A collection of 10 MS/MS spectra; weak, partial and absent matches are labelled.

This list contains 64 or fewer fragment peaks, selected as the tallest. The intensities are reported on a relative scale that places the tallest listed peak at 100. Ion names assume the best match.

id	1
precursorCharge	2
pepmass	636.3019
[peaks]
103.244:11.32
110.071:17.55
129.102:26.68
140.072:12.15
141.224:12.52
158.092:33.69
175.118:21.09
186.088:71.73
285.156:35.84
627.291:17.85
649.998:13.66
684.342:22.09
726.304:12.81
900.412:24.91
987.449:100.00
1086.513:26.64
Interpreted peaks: H immonium (110.071), a2 (158.092), y1 (175.118), b2 (186.088), b3 (285.156), parent-H2O²⁺ (627.291), y6 (684.342), y8 (900.412), y9 (987.449), y10 (1086.513)
Candidate peptides:
1. NAVSTDEHVGSR (90%)
Bond coverage: 5 of 11 | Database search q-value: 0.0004

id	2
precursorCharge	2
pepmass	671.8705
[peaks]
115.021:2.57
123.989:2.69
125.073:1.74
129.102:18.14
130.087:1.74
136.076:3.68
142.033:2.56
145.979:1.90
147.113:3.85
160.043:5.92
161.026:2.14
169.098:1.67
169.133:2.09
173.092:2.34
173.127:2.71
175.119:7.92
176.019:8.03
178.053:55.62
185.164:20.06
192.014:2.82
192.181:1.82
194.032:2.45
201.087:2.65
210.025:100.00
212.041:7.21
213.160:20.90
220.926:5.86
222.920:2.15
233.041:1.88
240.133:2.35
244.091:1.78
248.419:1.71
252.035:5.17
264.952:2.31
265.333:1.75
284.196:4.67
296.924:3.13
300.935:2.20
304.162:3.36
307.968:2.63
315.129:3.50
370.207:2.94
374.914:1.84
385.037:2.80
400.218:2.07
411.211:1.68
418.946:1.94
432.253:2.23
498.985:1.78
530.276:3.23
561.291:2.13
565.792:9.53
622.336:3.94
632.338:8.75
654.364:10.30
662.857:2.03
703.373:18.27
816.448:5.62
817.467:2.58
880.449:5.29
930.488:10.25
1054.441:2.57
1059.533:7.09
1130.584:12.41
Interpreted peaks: y1 (175.119), a2 (185.164), b2 (213.160), b3 (284.196), y2 (304.162), internal AEN (315.129), internal NLAA (370.207), y7-NH3²⁺ (400.218), y3 (432.253), y9²⁺ (530.276), y4 (561.291), y10²⁺ (565.792), y11²⁺ (622.336), y5 (632.338), parent-H2O²⁺ (662.857), y6 (703.373), y7 (816.448), y8 (930.488), y9 (1059.533), y10 (1130.584)
Candidate peptides:
1. VLAENLAAEKER (99%)
Bond coverage: 11 of 11 | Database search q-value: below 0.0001

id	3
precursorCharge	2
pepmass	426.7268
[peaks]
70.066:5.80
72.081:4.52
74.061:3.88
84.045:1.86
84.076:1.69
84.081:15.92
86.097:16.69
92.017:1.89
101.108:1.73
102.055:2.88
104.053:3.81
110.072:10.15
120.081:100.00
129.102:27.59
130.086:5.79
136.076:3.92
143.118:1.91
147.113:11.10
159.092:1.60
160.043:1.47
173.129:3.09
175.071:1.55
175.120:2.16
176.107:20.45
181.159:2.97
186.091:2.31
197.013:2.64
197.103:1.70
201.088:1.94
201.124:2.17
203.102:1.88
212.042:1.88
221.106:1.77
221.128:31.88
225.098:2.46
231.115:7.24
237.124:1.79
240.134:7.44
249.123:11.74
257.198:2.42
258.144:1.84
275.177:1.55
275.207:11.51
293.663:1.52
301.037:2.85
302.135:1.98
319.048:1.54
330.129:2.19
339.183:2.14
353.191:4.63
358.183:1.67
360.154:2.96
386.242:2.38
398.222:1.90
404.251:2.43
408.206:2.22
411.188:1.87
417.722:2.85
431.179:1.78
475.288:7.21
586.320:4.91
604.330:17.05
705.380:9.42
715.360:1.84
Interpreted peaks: T immonium (74.061), E-H2O immonium (84.045), K-NH3 immonium (84.081), K immonium (101.108), E immonium (102.055), F immonium (120.081), y1-H2O (129.102), y1-NH3 (130.086), y1 (147.113), internal EA (201.088), a2 (221.128), b2-H2O (231.115), internal EK-H2O (240.134), b2 (249.123), y2-H2O (257.198), internal EK (258.144), y2 (275.207), y5-H2O²⁺ (293.663), internal TEA (302.135), internal EAE (330.129), y6²⁺ (353.191), b3-H2O (360.154), y3-H2O (386.242), y3 (404.251), parent-H2O²⁺ (417.722), internal TEAE (431.179), y4 (475.288), y5-H2O (586.320), y5 (604.330), y6 (705.380)
Candidate peptides:
1. FTEAEKK (99%)
Bond coverage: 6 of 6 | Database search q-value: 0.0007

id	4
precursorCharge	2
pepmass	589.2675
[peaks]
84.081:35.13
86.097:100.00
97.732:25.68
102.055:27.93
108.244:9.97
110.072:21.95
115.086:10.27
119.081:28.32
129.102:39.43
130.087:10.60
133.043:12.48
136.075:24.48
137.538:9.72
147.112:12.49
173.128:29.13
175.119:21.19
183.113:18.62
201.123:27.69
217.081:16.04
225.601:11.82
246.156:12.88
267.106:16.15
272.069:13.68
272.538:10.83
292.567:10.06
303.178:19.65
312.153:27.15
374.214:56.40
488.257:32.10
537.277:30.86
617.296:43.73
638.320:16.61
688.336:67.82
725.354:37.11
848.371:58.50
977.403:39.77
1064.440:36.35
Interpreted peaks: L/I immonium (86.097), E immonium (102.055), C(cam) immonium (133.043), a2 (173.128), y1 (175.119), b2-H2O (183.113), b2 (201.123), internal SE (217.081), y2 (246.156), b3-H2O (312.153), y3 (374.214), y4 (488.257), y5 (617.296), y6 (688.336), y7 (848.371), y8 (977.403), y9 (1064.440)
Candidate peptides:
1. LSEC(cam)AENQAR (99%)
Bond coverage: 9 of 9 | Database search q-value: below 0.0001

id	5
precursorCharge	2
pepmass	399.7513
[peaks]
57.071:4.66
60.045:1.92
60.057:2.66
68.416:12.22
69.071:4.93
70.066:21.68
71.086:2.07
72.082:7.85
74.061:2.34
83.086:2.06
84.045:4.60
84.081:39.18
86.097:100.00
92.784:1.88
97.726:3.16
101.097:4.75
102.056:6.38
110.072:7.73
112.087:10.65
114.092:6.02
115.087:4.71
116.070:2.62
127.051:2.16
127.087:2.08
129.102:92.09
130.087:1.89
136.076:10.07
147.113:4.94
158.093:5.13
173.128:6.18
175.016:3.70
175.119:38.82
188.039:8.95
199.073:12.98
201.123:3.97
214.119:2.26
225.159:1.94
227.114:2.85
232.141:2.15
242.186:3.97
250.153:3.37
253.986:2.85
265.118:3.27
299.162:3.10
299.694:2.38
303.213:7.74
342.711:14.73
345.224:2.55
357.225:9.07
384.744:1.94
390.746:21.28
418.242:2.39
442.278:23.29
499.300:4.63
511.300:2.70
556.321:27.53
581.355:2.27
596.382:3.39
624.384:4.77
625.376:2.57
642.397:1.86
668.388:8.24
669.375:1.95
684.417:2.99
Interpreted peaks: S immonium (60.045), P immonium (70.066), L/I immonium (86.097), R-NH3 immonium (112.087), y1-NH3 (158.093), a2 (173.128), y1 (175.119), b2 (201.123), y5²⁺ (299.694), y3 (345.224), b3 (357.225), parent-H2O²⁺ (390.746), y4 (442.278), b5 (511.300), y5-NH3 (581.355), b6 (624.384), y6-NH3 (668.388)
Candidate peptides:
1. ISRPGLR (95%)
Bond coverage: 5 of 6 | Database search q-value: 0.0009

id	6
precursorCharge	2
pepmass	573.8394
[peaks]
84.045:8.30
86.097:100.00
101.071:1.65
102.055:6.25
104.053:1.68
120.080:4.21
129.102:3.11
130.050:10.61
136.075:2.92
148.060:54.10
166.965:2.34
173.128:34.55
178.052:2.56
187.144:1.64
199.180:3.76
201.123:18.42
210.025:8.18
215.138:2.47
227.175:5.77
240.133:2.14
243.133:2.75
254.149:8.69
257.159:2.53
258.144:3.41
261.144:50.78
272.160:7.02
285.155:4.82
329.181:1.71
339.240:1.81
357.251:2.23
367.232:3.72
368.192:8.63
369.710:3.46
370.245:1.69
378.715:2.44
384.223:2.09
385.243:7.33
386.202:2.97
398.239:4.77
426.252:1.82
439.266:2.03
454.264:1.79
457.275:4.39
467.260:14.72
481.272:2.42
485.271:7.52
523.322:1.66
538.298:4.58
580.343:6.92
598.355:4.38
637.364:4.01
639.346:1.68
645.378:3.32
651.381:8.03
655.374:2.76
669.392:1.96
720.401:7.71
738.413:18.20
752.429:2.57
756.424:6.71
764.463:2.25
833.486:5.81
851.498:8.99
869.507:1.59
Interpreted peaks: F immonium (120.080), a2 (173.128), b2 (201.123), b5 (454.264), y9²⁺ (523.322), b7-H2O (651.381), b7 (669.392)
Candidate peptides:
1. TVPVGKSRFR (90%)
Bond coverage: 4 of 9 | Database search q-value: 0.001

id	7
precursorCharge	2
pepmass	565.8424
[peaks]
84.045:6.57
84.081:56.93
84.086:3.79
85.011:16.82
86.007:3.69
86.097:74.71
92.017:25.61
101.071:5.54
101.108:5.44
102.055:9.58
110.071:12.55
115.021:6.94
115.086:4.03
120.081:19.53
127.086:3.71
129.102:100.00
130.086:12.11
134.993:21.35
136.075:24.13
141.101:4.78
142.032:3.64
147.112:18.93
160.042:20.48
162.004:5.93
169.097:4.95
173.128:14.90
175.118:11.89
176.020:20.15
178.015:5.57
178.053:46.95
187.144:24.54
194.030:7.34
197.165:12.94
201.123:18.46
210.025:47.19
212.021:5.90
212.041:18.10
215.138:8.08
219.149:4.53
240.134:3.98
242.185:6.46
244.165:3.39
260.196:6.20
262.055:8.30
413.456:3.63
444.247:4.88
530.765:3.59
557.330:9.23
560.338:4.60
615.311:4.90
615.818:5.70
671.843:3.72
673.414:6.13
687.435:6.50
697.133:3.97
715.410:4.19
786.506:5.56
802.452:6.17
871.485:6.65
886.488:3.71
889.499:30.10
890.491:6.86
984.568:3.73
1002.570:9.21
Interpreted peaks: K-NH3 immonium (84.081), L/I immonium (86.097), a1 (101.108), y1-H2O (129.102), y1-NH3 (130.086), y1 (147.112), b2 (242.185), y2 (260.196), b4 (444.247), b5 (557.330), y6 (687.435), y7 (802.452), b8 (871.485), y8 (889.499), b9 (984.568), y9 (1002.570)
Candidate peptides:
1. KISDINSLLK (99%)
Bond coverage: 7 of 9 | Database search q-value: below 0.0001

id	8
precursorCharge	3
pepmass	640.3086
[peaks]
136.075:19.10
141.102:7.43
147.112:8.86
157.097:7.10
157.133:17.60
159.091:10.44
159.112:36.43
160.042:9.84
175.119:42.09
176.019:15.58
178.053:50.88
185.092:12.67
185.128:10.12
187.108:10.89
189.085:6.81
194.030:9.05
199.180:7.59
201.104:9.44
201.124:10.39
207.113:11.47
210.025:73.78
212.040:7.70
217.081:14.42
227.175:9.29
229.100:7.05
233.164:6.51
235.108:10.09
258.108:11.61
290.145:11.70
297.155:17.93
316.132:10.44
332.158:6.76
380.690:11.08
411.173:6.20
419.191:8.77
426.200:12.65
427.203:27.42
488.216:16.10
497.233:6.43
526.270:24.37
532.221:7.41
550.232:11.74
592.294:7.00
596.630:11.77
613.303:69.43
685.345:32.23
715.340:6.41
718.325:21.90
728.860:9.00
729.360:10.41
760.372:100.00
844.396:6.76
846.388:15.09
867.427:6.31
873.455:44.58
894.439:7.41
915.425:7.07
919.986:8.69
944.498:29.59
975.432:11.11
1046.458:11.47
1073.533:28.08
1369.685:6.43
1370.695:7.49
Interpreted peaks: internal PS-CO (157.097), internal AL-CO (157.133), internal SV-CO (159.112), y1 (175.119), internal PS (185.092), internal AL (185.128), internal SV (187.108), a2 (201.104), internal SF-CO (207.113), b2 (229.100), internal SF (235.108), internal QE (258.108), y2 (290.145), internal PAQ (297.155), b3 (316.132), internal PSF (332.158), y6²⁺ (380.690), internal PSFS (419.191), internal PAQE (426.200), y3 (427.203), internal PAQEA (497.233), y4 (526.270), b5-H2O (532.221), b5 (550.232), y10-H2O²⁺ (592.294), y16³⁺ (596.630), y5 (613.303), y12²⁺ (685.345), b7 (718.325), y13²⁺ (728.860), y13²⁺ 13C (729.360), y6 (760.372), b8 (846.388), y7 (873.455), y16²⁺ (894.439), y8 (944.498), b9 (975.432), b10 (1046.458), y9 (1073.533), y12 (1369.685), y12 13C (1370.695)
Candidate peptides:
1. MPSFSPAQEALFSVHDR (99%)
Bond coverage: 15 of 16 | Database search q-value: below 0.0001

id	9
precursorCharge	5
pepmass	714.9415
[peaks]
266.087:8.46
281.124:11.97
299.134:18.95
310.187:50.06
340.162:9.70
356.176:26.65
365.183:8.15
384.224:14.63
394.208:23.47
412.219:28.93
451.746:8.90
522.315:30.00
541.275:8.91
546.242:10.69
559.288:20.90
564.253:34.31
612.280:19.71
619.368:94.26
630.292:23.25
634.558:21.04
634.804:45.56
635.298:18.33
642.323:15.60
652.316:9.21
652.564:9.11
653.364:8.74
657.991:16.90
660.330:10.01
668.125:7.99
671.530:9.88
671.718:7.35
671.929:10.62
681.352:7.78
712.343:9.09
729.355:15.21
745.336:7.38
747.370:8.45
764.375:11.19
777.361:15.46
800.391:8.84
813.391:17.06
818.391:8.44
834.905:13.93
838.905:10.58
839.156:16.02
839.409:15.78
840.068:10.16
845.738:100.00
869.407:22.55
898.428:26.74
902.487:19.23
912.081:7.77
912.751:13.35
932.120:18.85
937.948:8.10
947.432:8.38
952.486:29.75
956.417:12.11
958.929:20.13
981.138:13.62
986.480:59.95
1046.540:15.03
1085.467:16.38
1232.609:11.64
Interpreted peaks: internal SPGG (299.134), y5²⁺ (310.187), internal PNQ (340.162), internal PGGSI (412.219), y8²⁺ (451.746), y4 (522.315), internal PGGSIF (559.288), internal PNQSH (564.253), b7-H2O (612.280), y5 (619.368), b7 (630.292), y20³⁺ (657.991), y14-H2O²⁺ (729.355), b8 (777.361), y24³⁺ (813.391), y25³⁺ (845.738), y27³⁺ (898.428), y8 (902.487), y28³⁺ (932.120), y19²⁺ (937.948), b10-H2O (947.432), y29³⁺ (981.138), y20²⁺ (986.480), y10 (1046.540), y12 (1232.609)
Candidate peptides:
1. MSPGGSIFTSAPNQSHPPGSASDKGESGPGEPPHLR (90%)
Bond coverage: 12 of 35 | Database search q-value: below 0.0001

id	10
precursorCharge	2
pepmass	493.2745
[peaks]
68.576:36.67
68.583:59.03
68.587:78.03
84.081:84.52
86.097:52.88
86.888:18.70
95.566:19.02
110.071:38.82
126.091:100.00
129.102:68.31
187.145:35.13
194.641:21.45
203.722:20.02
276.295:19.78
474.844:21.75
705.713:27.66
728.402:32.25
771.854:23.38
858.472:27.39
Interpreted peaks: K-NH3 immonium (84.081), L/I immonium (86.097), y6 (728.402)
Candidate peptides:
1. KENITPQR (60%)
2. anything else (40%)

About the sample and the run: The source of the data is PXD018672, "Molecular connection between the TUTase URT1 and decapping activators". The material is from Arabidopsis thaliana. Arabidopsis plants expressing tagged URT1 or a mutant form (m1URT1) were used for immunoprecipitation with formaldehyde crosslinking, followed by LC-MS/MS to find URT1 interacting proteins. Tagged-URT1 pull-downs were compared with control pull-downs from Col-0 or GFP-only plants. The digesting enzyme was trypsin.